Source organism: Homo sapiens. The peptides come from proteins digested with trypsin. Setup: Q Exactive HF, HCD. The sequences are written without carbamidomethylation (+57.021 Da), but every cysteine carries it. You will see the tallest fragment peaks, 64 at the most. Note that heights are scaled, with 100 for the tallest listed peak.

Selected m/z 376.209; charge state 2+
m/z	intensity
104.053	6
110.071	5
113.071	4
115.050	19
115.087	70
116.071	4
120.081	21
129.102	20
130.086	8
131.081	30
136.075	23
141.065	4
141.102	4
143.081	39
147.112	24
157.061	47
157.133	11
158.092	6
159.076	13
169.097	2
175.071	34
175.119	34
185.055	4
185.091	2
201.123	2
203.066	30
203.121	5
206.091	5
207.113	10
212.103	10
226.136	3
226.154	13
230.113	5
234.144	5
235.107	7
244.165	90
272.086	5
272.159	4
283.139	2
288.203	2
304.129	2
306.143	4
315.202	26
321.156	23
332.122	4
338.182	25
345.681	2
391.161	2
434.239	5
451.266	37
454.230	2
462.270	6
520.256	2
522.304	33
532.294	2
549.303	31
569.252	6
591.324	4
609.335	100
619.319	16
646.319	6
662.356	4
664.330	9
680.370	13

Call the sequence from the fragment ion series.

Precursor m/z 376.209, charge 2+, neutral mass 750.403 Da.

For the y series, read from the C-terminus and start from water plus a proton (19.018):
y1 175.119: +156.101 = R
y2 338.182: +163.063 = Y
y3 451.266: +113.084 = L/I
y4 522.304: +71.038 = A
y5 609.335: +87.031 = S
y6 680.370: +71.035 = A
Subtract the last y ion from the whole peptide (MH+): 71.04 = A

For the b series, read from the N-terminus and start from a proton (1.007):
b2 143.081: +142.074 = possibly A + A
b3 230.113: +87.032 = S

For the matched peptide, AASAIYR, the calculated mass is 750.402 Da. The steps do not tell L from I, so the letters chosen there are not shown by the ladders.

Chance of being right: 99%
Peak assignments: {"115.087": "a2", "131.081": "internal AS-CO", "136.075": "imm(Y)", "141.065": "internal AS-H2O", "143.081": "b2", "158.092": "y1-NH3", "159.076": "internal AS", "175.119": "y1", "212.103": "b3-H2O", "230.113": "b3", "272.159": "internal SAI", "283.139": "b4-H2O", "321.156": "y2-NH3", "338.182": "y2", "434.239": "y3-NH3", "451.266": "y3", "522.304": "y4", "591.324": "y5-H2O", "609.335": "y5", "662.356": "y6-H2O", "680.370": "y6"}